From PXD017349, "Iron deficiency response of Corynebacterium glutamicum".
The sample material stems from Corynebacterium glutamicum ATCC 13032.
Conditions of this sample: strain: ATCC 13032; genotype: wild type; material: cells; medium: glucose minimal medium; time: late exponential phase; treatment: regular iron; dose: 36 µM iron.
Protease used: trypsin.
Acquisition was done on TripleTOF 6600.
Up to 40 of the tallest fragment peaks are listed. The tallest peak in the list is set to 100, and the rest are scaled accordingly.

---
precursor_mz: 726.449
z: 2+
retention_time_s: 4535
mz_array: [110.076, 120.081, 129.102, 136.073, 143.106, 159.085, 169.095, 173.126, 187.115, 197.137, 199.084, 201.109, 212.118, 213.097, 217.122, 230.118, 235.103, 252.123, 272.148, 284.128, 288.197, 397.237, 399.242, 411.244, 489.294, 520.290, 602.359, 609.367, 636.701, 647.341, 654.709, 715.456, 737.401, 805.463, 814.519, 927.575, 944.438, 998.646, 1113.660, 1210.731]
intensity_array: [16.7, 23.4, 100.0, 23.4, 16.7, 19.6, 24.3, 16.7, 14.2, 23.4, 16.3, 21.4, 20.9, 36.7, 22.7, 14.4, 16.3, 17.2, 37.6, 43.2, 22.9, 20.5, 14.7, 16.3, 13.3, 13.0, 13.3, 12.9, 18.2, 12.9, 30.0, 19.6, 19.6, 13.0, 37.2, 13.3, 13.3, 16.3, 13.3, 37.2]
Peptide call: LKPDALVLLNLSR
Probability: 99%
Close rivals: none in contention
Mods: none
Chemical formula: C66H118N18O18
Calculated monoisotopic mass: 1450.8871 Da
Share of listed intensity explained: 17%
Bonds covered: 6 of 12
Protein match: Lipid II isoglutaminyl synthase (glutamine-hydrolyzing) subunit MurT (murT, Q8NTQ6)
Species: Corynebacterium glutamicum
Ions assigned:
- y7-NH3++, 399.242
- y5, 602.359
- y6, 715.456
- y7, 814.519
- y9, 998.646
- y10, 1113.660
- y11, 1210.731